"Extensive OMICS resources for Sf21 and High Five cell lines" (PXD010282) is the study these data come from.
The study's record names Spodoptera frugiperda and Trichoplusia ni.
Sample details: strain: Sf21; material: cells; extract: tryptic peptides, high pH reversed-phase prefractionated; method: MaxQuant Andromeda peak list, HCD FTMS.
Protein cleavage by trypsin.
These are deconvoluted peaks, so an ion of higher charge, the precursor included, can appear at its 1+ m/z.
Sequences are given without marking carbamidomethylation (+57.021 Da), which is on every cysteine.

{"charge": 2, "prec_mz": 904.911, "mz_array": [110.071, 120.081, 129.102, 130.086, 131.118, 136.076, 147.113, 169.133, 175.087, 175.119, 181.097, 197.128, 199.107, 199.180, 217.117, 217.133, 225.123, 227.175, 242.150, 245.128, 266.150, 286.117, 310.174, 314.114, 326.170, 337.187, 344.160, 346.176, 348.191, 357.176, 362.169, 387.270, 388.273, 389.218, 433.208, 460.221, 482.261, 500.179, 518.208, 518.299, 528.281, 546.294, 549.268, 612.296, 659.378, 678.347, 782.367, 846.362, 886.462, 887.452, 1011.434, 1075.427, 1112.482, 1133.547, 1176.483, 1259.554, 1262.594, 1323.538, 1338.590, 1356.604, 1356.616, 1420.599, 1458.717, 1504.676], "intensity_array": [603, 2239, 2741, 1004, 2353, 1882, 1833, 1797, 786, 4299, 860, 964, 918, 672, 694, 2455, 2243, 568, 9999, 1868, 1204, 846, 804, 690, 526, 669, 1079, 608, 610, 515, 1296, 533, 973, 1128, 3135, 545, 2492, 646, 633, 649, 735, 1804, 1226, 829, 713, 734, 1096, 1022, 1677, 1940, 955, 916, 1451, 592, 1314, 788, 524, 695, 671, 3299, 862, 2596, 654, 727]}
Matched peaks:
mz,ion
120.081,Imm-F
129.102,y_1-H2O
130.086,y_1-NH3
136.076,Imm-Y
147.113,y_1
225.123,b_2-NH3
242.150,b_2
310.174,y_2
346.176,internal PFT
389.218,b_3
612.296,y_6
782.367,y_8-CH4SO
846.362,y_8
1011.434,y_10-CH4SO
1075.427,y_10
1112.482,y_11-CH4SO
1176.483,y_11
1259.554,y_12-CH4SO
1323.538,y_12
1356.604,y_13-CH4SO
1420.599,y_13
Best candidate: IQFPFTNDSM(ox)SGGTYK
Match probability: 0.99
PTMs: oxidation on M10
Intensity explained: 45%
Bond coverage: 9 of 15
Protein's organism: Spodoptera frugiperda
Neutral mass: 1807.807 Da